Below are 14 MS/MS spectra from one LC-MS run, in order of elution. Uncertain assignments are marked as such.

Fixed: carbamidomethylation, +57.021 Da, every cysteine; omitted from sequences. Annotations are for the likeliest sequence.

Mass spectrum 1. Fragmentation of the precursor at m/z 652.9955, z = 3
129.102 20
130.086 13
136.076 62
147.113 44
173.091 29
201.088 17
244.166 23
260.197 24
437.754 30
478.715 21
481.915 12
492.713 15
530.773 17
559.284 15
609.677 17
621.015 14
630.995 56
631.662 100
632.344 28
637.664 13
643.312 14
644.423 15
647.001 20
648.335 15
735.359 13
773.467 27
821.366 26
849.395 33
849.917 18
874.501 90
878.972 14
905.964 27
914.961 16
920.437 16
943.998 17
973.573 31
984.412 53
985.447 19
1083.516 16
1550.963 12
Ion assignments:
precursor-CH4SO^3+	631.66
y7	874.50
Y immonium	136.08
b8	984.41
y1	147.11
b14^2+	849.40
y8	973.57
y7^2+	437.75
a2	173.09
y2	260.20
y1-H2O	129.10
b2	201.09
b8^2+	492.71
y1-NH3	130.09
Peptide candidates:
* AEM[Oxidation]ERSTYVTEVRELK	highly likely
Bonds covered: 5 of 15
Neutral mass: 1955.965 Da

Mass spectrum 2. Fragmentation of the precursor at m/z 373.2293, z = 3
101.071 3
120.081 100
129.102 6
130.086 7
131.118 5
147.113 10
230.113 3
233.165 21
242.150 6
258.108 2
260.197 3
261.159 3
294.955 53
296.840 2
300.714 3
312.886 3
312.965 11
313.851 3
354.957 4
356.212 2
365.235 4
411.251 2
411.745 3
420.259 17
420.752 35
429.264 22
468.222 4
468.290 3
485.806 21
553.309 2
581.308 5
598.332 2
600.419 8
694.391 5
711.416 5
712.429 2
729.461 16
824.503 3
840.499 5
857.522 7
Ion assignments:
F immonium	120.08
y7-NH3^2+	420.75
y7^2+	429.26
y8^2+	485.81
a2	233.17
y7-H2O^2+	420.26
y6	729.46
y1	147.11
y5	600.42
y7	857.52
y1-NH3	130.09
y1-H2O	129.10
int. LQ	242.15
y7-NH3	840.50
y6^2+	365.24
b2	261.16
Q immonium	101.07
y2	260.20
y5^2+	300.71
int. QE-CO	230.11
int. QE	258.11
y6-NH3	712.43
Peptide candidates:
* FLQEARILK	almost certain
Bonds covered: 6 of 8
Neutral mass: 1116.666 Da

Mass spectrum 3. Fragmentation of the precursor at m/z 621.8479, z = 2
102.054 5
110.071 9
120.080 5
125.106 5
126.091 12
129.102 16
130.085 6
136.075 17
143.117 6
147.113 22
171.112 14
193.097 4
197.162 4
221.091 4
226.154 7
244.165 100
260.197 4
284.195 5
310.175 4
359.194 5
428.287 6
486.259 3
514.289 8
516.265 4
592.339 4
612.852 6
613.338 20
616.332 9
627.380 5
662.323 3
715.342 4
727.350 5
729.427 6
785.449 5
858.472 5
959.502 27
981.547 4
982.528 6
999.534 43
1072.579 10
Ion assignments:
y2	244.17
b9	999.53
y9	959.50
y1	147.11
precursor-NH3^2+	613.34
y1-H2O	129.10
b1	171.11
y10	1072.58
y6	616.33
b4	514.29
y2-H2O	226.15
a1	143.12
b9-NH3	982.53
y1-NH3	130.09
precursor-H2O^2+	612.85
y7	729.43
E immonium	102.05
y3	359.19
b5	627.38
b2	284.20
y8	858.47
b7	785.45
Peptide candidates:
* [Acetyl]-KLTELGTVDPK	almost certain
Bonds covered: 9 of 10
Neutral mass: 1241.681 Da

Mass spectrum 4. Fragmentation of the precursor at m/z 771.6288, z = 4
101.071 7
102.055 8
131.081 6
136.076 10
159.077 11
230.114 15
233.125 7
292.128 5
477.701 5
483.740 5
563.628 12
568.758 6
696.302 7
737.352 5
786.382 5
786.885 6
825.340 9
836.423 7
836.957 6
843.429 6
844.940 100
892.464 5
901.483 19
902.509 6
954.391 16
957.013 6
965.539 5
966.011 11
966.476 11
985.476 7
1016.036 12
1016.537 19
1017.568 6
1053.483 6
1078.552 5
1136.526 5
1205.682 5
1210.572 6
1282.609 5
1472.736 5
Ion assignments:
y15^2+	844.94
y16^2+	901.48
y18^2+ M+1	1016.54
b8	954.39
int. TQ	230.11
y15^3+	563.63
y18^2+	1016.04
int. TG	159.08
Y immonium	136.08
b7	825.34
E immonium	102.06
Q immonium	101.07
b6	696.30
y15-NH3^2+	836.42
y17-NH3^2+	957.01
int. TG-CO	131.08
y16-H2O^2+	892.46
b20^2+	1136.53
y11	1205.68
b2	292.13
Peptide candidates:
* YQM[Oxidation]TGVEEVTQIPQEEHAANGPELLRK	highly likely
Bonds covered: 9 of 26
Neutral mass: 3082.486 Da

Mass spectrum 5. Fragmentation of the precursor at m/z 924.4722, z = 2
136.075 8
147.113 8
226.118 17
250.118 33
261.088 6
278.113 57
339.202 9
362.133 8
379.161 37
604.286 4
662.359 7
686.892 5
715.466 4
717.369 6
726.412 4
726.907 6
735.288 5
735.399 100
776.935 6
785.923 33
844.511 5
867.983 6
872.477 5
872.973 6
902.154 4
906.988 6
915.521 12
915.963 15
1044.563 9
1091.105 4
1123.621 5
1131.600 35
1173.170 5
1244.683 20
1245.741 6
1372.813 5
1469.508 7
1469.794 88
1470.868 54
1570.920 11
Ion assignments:
y13^2+	735.40
y13	1469.79
b2	278.11
b3	379.16
y10	1131.60
a2	250.12
y14^2+	785.92
y11	1244.68
int. PQ	226.12
precursor-NH3^2+	915.96
y8	915.52
y9	1044.56
int. PQL	339.20
y1	147.11
b3-NH3	362.13
Y immonium	136.08
b2-NH3	261.09
Peptide candidates:
* NYTPQLSEAEVERAIK	highly likely
Bonds covered: 7 of 15
Neutral mass: 1846.930 Da

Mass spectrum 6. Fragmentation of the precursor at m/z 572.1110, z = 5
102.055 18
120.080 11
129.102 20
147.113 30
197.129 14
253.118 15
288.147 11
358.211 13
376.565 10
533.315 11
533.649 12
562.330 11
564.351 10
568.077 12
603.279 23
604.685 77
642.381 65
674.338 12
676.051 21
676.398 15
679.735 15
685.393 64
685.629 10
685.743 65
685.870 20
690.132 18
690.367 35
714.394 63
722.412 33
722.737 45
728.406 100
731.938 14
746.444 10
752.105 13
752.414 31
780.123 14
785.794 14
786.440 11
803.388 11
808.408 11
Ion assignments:
y18^3+	728.41
y15^3+	604.69
y16^3+	642.38
y17^3+	685.39
y1	147.11
b6	603.28
y1-H2O	129.10
E immonium	102.06
b2	197.13
y13^3+ M+1	533.65
y13^3+	533.32
y9^2+	564.35
y9^3+	376.57
Peptide candidates:
* VPASM[Oxidation]TAEELTLEILDRRNVGIREK	highly likely
Bonds covered: 9 of 24
Neutral mass: 2855.519 Da

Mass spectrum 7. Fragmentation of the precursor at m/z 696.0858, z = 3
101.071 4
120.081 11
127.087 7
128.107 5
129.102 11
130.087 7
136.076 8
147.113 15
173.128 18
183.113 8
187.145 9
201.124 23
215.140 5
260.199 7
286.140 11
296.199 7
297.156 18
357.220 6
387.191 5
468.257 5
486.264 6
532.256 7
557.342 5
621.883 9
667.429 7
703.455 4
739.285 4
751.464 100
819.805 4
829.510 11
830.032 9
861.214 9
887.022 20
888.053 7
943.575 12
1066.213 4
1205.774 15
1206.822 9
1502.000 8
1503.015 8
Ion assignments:
y14^2+	751.46
b2	201.12
y17^2+	887.02
int. PAQ	297.16
a2	173.13
y1	147.11
y11	1205.77
y18^2+	943.58
int. LN[Deamidated]G	286.14
y1-H2O	129.10
y16^2+	829.51
y3^2+	187.15
b2-H2O	183.11
y12^2+	667.43
y1-NH3	130.09
y2	260.20
b3-H2O	296.20
b5	486.26
int. TL	215.14
Q immonium	101.07
Peptide candidates:
* VTLN[Deamidated]GVPAQPLGPRAQLLLK	almost certain
Bonds covered: 10 of 19
Neutral mass: 2085.236 Da

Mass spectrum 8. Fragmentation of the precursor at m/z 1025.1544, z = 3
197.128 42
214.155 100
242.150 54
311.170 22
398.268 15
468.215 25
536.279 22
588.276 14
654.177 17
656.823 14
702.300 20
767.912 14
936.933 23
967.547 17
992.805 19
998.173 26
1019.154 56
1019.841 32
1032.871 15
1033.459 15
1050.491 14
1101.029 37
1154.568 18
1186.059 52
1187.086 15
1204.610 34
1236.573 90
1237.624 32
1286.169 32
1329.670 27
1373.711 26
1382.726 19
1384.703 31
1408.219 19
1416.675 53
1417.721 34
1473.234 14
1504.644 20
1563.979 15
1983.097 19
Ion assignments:
a2	214.16
y20^2+	1236.57
precursor-H2O^3+	1019.15
b2	242.15
y24^2+	1416.68
y19^2+	1186.06
y14^2+	936.93
y4	536.28
b3-H2O	311.17
y16^2+	1050.49
y25^2+	1473.23
Peptide candidates:
* QLSSSVTGLTNIEEENCQRYLDELM[Oxidation]K	about even
Neutral mass: 3072.441 Da

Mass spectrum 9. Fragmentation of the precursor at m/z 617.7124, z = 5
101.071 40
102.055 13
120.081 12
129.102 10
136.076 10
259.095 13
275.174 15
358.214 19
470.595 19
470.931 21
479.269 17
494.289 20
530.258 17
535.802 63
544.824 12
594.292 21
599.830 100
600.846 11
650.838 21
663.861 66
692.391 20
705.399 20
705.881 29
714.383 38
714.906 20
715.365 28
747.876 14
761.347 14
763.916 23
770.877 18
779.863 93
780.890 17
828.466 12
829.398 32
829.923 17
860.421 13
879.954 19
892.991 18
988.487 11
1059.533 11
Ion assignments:
b10^2+	599.83
y14^2+	779.86
b11^2+	663.86
b9^2+	535.80
Q immonium	101.07
b12^2+	714.38
y15^2+	829.40
b12-NH3^2+	705.88
b13^2+	763.92
y3	275.17
E immonium	102.06
y1-H2O	129.10
Peptide candidates:
* ARTRELETLQQTVEELQAQVHSM[Oxidation]DGAK	highly likely
Bonds covered: 6 of 26
Neutral mass: 3083.526 Da

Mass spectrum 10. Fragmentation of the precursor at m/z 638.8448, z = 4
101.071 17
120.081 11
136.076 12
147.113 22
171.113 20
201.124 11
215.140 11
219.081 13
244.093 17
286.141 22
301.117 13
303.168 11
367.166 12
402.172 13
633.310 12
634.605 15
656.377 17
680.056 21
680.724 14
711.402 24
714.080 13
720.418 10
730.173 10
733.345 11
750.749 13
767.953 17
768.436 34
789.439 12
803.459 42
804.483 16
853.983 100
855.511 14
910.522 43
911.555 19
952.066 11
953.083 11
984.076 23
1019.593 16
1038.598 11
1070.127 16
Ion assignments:
y15^2+	853.98
y16^2+	910.52
y14^2+	803.46
y12^2+	711.40
y1	147.11
b3	286.14
b2	171.11
int. DQ	244.09
Q immonium	101.07
y13^2+	767.95
int. GDQ	301.12
int. AM[Oxidation]	219.08
int. IT	215.14
F immonium	120.08
Peptide candidates:
* LGDQTAM[Oxidation]ITAILQSRLARTSFDK	highly likely
Bonds covered: 8 of 22
Neutral mass: 2551.350 Da

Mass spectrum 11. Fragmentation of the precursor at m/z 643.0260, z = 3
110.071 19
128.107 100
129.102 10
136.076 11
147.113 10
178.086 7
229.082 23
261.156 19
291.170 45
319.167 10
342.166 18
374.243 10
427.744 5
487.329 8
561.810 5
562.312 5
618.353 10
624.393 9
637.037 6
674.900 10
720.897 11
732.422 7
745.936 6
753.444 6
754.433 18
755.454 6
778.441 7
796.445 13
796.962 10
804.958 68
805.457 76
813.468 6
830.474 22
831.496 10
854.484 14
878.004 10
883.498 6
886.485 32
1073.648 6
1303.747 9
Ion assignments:
a1	128.11
y14^2+ M+1	805.46
y14^2+	804.96
a2	291.17
y15^2+	886.49
y2	261.16
H immonium	110.07
y13^2+	754.43
y7	854.48
y14-NH3^2+	796.45
Y immonium	136.08
b12^2+	720.90
y3	374.24
b2	319.17
y1-H2O	129.10
y1	147.11
y5	624.39
y4	487.33
y13-NH3^2+	745.94
precursor-H2O^3+	637.04
y6	753.44
y7^2+	427.74
Peptide candidates:
* [Acetyl]-LYTGLREVVTEHLINK	almost certain
Bonds covered: 10 of 15
Neutral mass: 1926.056 Da

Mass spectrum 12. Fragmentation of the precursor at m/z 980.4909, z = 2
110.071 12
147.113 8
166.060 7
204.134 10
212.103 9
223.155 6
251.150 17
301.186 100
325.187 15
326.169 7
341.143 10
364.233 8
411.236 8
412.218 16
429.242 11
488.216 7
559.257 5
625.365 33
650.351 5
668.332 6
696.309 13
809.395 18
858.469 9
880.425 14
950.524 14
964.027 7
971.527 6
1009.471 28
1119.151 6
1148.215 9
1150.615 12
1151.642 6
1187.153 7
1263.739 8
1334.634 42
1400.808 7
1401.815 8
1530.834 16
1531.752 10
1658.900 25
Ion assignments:
y3	301.19
y6	625.37
int. HL	251.15
y4-NH3	412.22
int. PVQ	325.19
y9	950.52
y11	1150.62
H immonium	110.07
y4	429.24
y2	204.13
b14	1531.75
int. NP	212.10
y16^2+	858.47
y1	147.11
y4-H2O	411.24
int. PLD	326.17
int. HL-CO	223.16
int. PLDPVQ	650.35
Peptide candidates:
* [Carbamyl]-SNPFAHLAEPLDPVQPGK	highly likely
Bonds covered: 8 of 17
Neutral mass: 1958.967 Da

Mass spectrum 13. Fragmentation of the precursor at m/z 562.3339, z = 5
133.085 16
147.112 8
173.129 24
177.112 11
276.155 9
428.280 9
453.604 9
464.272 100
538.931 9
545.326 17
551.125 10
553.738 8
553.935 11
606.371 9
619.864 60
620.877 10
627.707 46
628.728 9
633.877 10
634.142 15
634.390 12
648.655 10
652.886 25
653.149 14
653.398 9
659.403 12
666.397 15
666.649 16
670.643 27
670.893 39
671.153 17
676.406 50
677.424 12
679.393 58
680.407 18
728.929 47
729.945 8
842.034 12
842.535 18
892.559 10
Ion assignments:
b8^2+	464.27
b11^2+	619.86
y11^2+	679.39
b12^2+	676.41
y12^2+	728.93
y16^3+	627.71
a2	173.13
y2	276.16
y1	147.11
Peptide candidates:
* SLVTVRRDPTLLVSVVRIIEREEK	highly likely
Bonds covered: 6 of 23
Neutral mass: 2806.633 Da

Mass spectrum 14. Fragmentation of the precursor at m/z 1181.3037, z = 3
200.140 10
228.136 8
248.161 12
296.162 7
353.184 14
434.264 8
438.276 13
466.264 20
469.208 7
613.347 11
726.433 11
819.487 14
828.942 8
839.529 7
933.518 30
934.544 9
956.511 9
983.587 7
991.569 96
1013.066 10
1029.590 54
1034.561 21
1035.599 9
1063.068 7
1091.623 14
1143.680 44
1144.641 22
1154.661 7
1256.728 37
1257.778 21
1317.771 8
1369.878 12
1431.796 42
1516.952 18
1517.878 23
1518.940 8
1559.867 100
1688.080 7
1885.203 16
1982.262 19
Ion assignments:
y19^2+	991.57
y10	1029.59
y12	1256.73
b8	933.52
b9	1034.56
int. PPTGI	466.26
int. PPTG	353.18
y2	248.16
a2	200.14
y18-NH3^2+	934.54
b2	228.14
y4	434.26
int. PGADQ	469.21
int. PPT	296.16
Peptide candidates:
* NLSLRYSVTGPGADQPPTGIFIINPISGQLSVTK picked at isotope +1	about even
* NLSLRYSVTGPGADQ[Deamidated]PPTGIFIINPISGQLSVTK	less likely
Neutral mass: 3540.889 Da (M+1 peak)

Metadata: Source species: Homo sapiens. Proteolytic enzyme: trypsin. Note that fragmentation was by HCD.